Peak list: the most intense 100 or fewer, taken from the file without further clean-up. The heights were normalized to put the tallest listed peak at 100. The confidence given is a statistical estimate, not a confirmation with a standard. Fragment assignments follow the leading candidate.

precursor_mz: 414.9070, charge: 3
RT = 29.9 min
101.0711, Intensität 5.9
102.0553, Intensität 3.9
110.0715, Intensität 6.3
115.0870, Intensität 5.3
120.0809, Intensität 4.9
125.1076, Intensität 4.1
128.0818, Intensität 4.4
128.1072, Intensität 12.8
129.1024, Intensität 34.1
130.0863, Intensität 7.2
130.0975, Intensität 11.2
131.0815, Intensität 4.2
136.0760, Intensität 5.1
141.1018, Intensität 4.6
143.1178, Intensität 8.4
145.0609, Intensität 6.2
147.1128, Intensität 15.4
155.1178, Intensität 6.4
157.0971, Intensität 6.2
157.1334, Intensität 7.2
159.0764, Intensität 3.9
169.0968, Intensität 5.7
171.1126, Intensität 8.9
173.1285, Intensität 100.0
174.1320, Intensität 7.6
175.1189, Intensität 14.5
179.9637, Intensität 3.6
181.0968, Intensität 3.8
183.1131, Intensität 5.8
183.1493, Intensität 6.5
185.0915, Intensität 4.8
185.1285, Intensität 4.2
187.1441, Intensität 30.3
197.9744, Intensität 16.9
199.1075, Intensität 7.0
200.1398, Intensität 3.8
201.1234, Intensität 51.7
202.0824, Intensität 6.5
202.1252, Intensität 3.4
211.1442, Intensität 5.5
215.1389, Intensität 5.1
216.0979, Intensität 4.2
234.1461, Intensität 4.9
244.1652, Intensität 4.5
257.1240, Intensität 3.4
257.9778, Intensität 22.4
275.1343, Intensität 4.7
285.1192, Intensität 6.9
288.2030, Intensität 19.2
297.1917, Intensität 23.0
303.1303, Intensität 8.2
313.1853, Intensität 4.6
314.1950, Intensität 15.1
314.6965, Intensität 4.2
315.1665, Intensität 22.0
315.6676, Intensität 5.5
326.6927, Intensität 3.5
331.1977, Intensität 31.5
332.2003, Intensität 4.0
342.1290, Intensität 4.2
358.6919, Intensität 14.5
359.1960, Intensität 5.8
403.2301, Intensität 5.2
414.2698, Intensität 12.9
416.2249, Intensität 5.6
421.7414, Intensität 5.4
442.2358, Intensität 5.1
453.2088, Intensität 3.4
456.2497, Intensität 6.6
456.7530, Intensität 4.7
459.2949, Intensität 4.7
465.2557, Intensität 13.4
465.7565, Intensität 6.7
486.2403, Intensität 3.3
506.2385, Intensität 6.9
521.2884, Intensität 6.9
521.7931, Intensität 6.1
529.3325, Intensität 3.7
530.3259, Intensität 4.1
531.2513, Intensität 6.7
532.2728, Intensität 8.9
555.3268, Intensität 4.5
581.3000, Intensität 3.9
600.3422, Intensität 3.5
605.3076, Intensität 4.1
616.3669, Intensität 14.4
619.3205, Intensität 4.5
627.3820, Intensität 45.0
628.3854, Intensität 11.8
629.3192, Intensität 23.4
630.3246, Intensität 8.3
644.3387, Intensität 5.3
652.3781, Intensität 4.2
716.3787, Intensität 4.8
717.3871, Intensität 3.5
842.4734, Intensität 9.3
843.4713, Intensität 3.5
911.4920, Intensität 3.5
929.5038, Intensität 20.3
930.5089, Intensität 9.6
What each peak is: 147.1128 y1 +K; 234.1461 y2 +S; 331.1977 y3 +P; 459.2949 y4 +K; 530.3259 y5 +A; 627.3820 y6 +P; 314.1950 y6^2; 842.4734 y9 +GGT; 421.7414 y9^2; 929.5038 y10 +S; 465.2557 y10^2; 201.1234 b2 +LS; 129.1024 y1-18; 130.0863 y1-17; 313.1853 y3-18; 157.0971 y3-18^2; 911.4920 y10-18; 456.2497 y10-18^2; 183.1131 b2-18; 173.1285 a2; 202.0824 internal-SGG; 216.0979 internal-GGT; 297.1917 internal-PAK; 303.1303 internal-SGGT; 315.1665 internal-ISGG; 174.1320 a2+i; 202.1252 b2+i; 314.6965 y6^2+i; 332.2003 y3+i; 456.7530 y10-18^2+i; 465.7565 y10^2+i; 628.3854 y6+i; 843.4713 y9+i; 930.5089 y10+i
Possible sequences:
* LSISGGTPAKPSK	high, 99%
Mods: none
Calculated mass: 1241.6980 Da
Bonds covered: 9 of 12
Protein: Connector enhancer of KSR protein CNK (cnk, Q7KNQ9)
Position in protein: 1348-1360

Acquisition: The biological source of the sample is Drosophila melanogaster. Digestion: trypsin. Instrument = Q Exactive; fragmentation = HCD.